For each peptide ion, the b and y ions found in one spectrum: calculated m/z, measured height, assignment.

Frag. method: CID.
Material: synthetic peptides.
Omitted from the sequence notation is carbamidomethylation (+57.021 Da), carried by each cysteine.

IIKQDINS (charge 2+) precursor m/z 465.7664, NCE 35
> 220.093  14 = y2
> 227.175  35 = b2
> 242.168  1 = b4²⁺
> 333.177  2 = y3
> 355.270  1 = b3
> 356.224  3 = b6²⁺
> 409.224  10 = y7²⁺
> 413.245  32 = b7²⁺
> 448.204  19 = y4
> 483.329  3 = b4
> 576.262  5 = y5
> 598.356  5 = b5
> 704.357  100 = y6
> 711.440  31 = b6
> 817.441  7 = y7
> 825.483  3 = b7

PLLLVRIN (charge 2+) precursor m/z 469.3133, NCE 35
> 211.144  48 = b2
> 246.145  3 = y2
> 324.228  34 = b3
> 346.745  4 = b6²⁺
> 364.245  2 = y6²⁺
> 402.246  19 = y3
> 403.287  15 = b7²⁺
> 437.312  28 = b4
> 501.314  53 = y4
> 536.381  9 = b5
> 614.398  55 = y5
> 692.482  4 = b6
> 727.482  100 = y6
> 805.566  10 = b7
> 840.567  8 = y7

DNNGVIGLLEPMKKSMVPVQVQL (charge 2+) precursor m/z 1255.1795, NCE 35
> 401.142  2 = b4
> 487.287  3 = y4
> 500.210  4 = b5
> 613.294  3 = b6
> 670.315  1 = b7
> 683.409  62 = y6
> 742.920  1 = y13²⁺
> 755.408  2 = b14²⁺
> 782.477  11 = y7
> 783.400  8 = b8
> 863.983  2 = y15²⁺
> 896.484  7 = b9
> 913.518  8 = y8
> 920.525  2 = y16²⁺
> 949.036  12 = y17²⁺
> 962.505  2 = b18²⁺
> 1000.550  3 = y9
> 1005.578  12 = y18²⁺
> 1012.039  5 = b19²⁺
> 1025.526  12 = b10
> 1055.112  2 = y19²⁺
> 1076.069  6 = b20²⁺
> 1083.623  8 = y20²⁺
> 1122.579  1 = b11
> 1125.603  23 = b21²⁺
> 1128.645  11 = y10
> 1140.645  9 = y21²⁺
> 1189.632  31 = b22²⁺
> 1197.666  63 = y22²⁺
> 1256.740  1 = y11
> 1387.780  2 = y12
> 1484.833  62 = y13
> 1509.809  10 = b14
> 1596.841  12 = b15
> 1613.875  19 = y14
> 1726.959  13 = y15
> 1727.882  22 = b16
> 1826.950  100 = b17
> 1840.043  2 = y16
> 1897.065  11 = y17

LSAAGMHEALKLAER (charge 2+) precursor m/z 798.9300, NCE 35
> 272.160  2 = b3
> 304.162  4 = y2
> 343.198  2 = b4
> 375.199  16 = y3
> 399.184  2 = b8²⁺
> 400.219  9 = b5
> 400.753  2 = y7²⁺
> 465.274  2 = y8²⁺
> 488.283  31 = y4
> 531.260  4 = b6
> 533.804  28 = y9²⁺
> 555.292  5 = b11²⁺
> 599.324  11 = y10²⁺
> 611.834  4 = b12²⁺
> 616.378  35 = y5
> 627.835  41 = y11²⁺
> 647.353  3 = b13²⁺
> 663.353  48 = y12²⁺
> 668.318  25 = b7
> 698.872  43 = y13²⁺
> 711.874  4 = b14²⁺
> 729.462  30 = y6
> 742.388  30 = y14²⁺
> 800.499  8 = y7
> 868.398  19 = b9
> 929.541  77 = y8
> 981.482  26 = b10
> 1066.600  100 = y9
> 1109.577  14 = b11
> 1197.641  14 = y10
> 1222.661  9 = b12
> 1254.662  29 = y11
> 1293.698  5 = b13
> 1325.699  6 = y12
> 1396.737  4 = y13
> 1422.741  19 = b14

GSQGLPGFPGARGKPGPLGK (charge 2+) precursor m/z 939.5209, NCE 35
> 330.141  3 = b4
> 414.271  5 = y4
> 443.225  4 = b5
> 471.293  3 = y5
> 567.841  5 = y12²⁺
> 568.345  44 = y6
> 597.299  2 = b7
> 641.375  3 = y13²⁺
> 655.852  2 = b14²⁺
> 669.886  2 = y14²⁺
> 696.440  2 = y7
> 704.378  2 = b15²⁺
> 718.412  100 = y15²⁺
> 744.367  9 = b8
> 753.462  5 = y8
> 774.954  7 = y16²⁺
> 781.415  3 = b17²⁺
> 803.465  12 = y17²⁺
> 837.957  2 = b18²⁺
> 866.468  11 = b19²⁺
> 867.494  5 = y18²⁺
> 898.442  4 = b10
> 909.563  7 = y9
> 911.010  24 = y19²⁺
> 1037.621  2 = y11
> 1125.580  5 = b12
> 1134.674  61 = y12
> 1182.601  3 = b13
> 1281.743  3 = y13
> 1310.696  76 = b14
> 1338.764  6 = y14
> 1407.749  2 = b15
> 1435.817  78 = y15
> 1464.771  4 = b16
> 1605.922  1 = y17

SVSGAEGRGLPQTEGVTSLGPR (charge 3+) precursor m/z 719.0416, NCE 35
> 272.172  9 = y2
> 329.193  20 = y3
> 372.685  1 = b8²⁺
> 401.196  2 = b9²⁺
> 402.198  2 = b5
> 442.277  11 = y4
> 457.738  6 = b10²⁺
> 458.248  2 = y9²⁺
> 506.265  3 = b11²⁺
> 508.772  3 = y10²⁺
> 529.309  16 = y5
> 531.241  4 = b6
> 570.294  4 = b12²⁺
> 572.801  3 = y11²⁺
> 588.262  5 = b7
> 620.818  7 = b13²⁺
> 621.328  70 = y12²⁺
> 630.357  30 = y6
> 677.870  7 = y13²⁺
> 685.339  20 = b14²⁺
> 706.381  7 = y14²⁺
> 729.425  8 = y7
> 744.363  4 = b8
> 763.384  32 = b16²⁺
> 784.431  5 = y15²⁺
> 786.447  26 = y8
> 801.385  4 = b9
> 812.942  14 = y16²⁺
> 813.908  23 = b17²⁺
> 857.424  17 = b18²⁺
> 877.463  18 = y17²⁺
> 912.982  7 = y18²⁺
> 914.469  100 = b10
> 915.489  26 = y9
> 941.492  10 = y19²⁺
> 942.477  43 = b20²⁺
> 985.008  49 = y20²⁺
> 991.003  4 = b21²⁺
> 1011.522  2 = b11
> 1016.537  6 = y10
> 1034.543  2 = y21²⁺
> 1139.580  2 = b12
> 1144.596  2 = y11
> 1241.648  8 = y12

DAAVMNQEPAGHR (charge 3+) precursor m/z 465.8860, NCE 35
> 187.071  11 = b2
> 258.108  12 = b3
> 357.177  11 = b4
> 454.720  8 = y8²⁺
> 488.217  1 = b5
> 520.241  84 = y9²⁺
> 537.289  2 = y5
> 569.775  33 = y10²⁺
> 605.293  100 = y11²⁺

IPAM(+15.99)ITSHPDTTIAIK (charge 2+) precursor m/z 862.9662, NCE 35
> 331.234  11 = y3
> 429.217  16 = b4
> 444.318  5 = y4
> 542.301  11 = b5
> 641.311  26 = b12²⁺
> 646.413  42 = y6
> 648.862  5 = y12²⁺
> 697.853  21 = b13²⁺
> 722.379  37 = y13²⁺
> 730.380  5 = b7
> 733.371  74 = b14²⁺
> 757.898  37 = y14²⁺
> 761.440  5 = y7
> 789.913  16 = b15²⁺
> 806.424  100 = y15²⁺
> 867.439  5 = b8
> 995.552  37 = y9
> 1079.519  21 = b10
> 1082.584  37 = y10
> 1183.632  58 = y11
> 1281.614  5 = b12
> 1296.716  21 = y12
> 1394.698  16 = b13
> 1465.736  16 = b14
> 1514.788  16 = y14
> 1578.820  11 = b15

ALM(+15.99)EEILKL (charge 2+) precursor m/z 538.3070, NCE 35
> 185.128  5 = b2
> 260.197  31 = y2
> 332.164  6 = b3
> 373.281  11 = y3
> 446.246  27 = y7²⁺
> 461.206  4 = b4
> 472.760  59 = b8²⁺
> 486.365  7 = y4
> 502.788  7 = y8²⁺
> 590.249  11 = b5
> 615.408  4 = y5
> 703.333  25 = b6
> 744.450  16 = y6
> 816.417  100 = b7
> 891.486  25 = y7
> 944.512  19 = b8

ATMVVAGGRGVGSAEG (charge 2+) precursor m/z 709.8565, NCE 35
> 276.119  5 = y3
> 304.133  2 = b3
> 363.151  4 = y4
> 403.201  10 = b4
> 420.173  24 = y5
> 423.707  2 = y10²⁺
> 500.274  2 = b11²⁺
> 502.269  12 = b5
> 508.760  2 = y12²⁺
> 519.241  5 = y6
> 528.785  4 = b12²⁺
> 558.294  7 = y13²⁺
> 572.301  6 = b13²⁺
> 573.307  20 = b6
> 576.262  18 = y7
> 607.819  10 = b14²⁺
> 623.814  9 = y14²⁺
> 630.328  9 = b7
> 672.340  53 = b15²⁺
> 674.338  3 = y15²⁺
> 687.349  7 = b8
> 732.363  4 = y8
> 789.385  17 = y9
> 843.451  28 = b9
> 846.406  54 = y10
> 900.472  5 = b10
> 917.444  36 = y11
> 999.540  100 = b11
> 1016.512  18 = y12
> 1056.562  16 = b12
> 1115.580  4 = y13
> 1143.594  14 = b13
> 1214.631  15 = b14
> 1246.621  1 = y14

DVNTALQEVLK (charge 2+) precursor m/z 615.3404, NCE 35
> 215.103  6 = b2
> 260.197  8 = y2
> 329.146  9 = b3
> 359.265  6 = y3
> 430.193  13 = b4
> 488.308  25 = y4
> 501.230  25 = b5
> 508.293  22 = y9²⁺
> 557.827  2 = y10²⁺
> 729.451  100 = y6
> 742.373  12 = b7
> 800.488  66 = y7
> 871.416  5 = b8
> 901.535  28 = y8
> 970.484  13 = b9
> 1015.578  40 = y9
> 1083.568  17 = b10

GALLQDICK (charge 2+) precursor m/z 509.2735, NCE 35
> 147.113  3 = y1
> 242.150  40 = b3
> 307.143  18 = y2
> 355.234  35 = b4
> 388.702  8 = y6²⁺
> 420.228  8 = y3
> 445.244  88 = y7²⁺
> 480.763  2 = y8²⁺
> 483.293  19 = b5
> 535.254  41 = y4
> 598.320  6 = b6
> 663.313  100 = y5
> 711.404  12 = b7
> 776.397  62 = y6
> 871.434  24 = b8
> 889.481  11 = y7

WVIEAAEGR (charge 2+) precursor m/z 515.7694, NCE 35
> 232.140  5 = y2
> 286.155  38 = b2
> 361.183  7 = y3
> 373.196  3 = y7²⁺
> 399.239  10 = b3
> 432.220  14 = y4
> 503.257  15 = y5
> 528.282  3 = b4
> 599.319  6 = b5
> 632.300  28 = y6
> 670.356  3 = b6
> 745.384  100 = y7
> 799.398  4 = b7
> 844.452  3 = y8

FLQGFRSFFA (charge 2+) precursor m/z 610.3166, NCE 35
> 237.123  23 = y2
> 261.160  25 = b2
> 375.208  1 = b6²⁺
> 384.192  3 = y3
> 389.218  19 = b3
> 446.240  6 = b4
> 471.224  61 = y4
> 480.240  63 = y8²⁺
> 492.259  20 = b8²⁺
> 536.782  30 = y9²⁺
> 565.793  93 = b9²⁺
> 593.308  32 = b5
> 627.325  22 = y5
> 749.409  20 = b6
> 774.393  12 = y6
> 831.415  100 = y7
> 836.441  10 = b7
> 959.473  77 = y8
> 983.510  72 = b8
> 1072.557  8 = y9
> 1130.578  1 = b9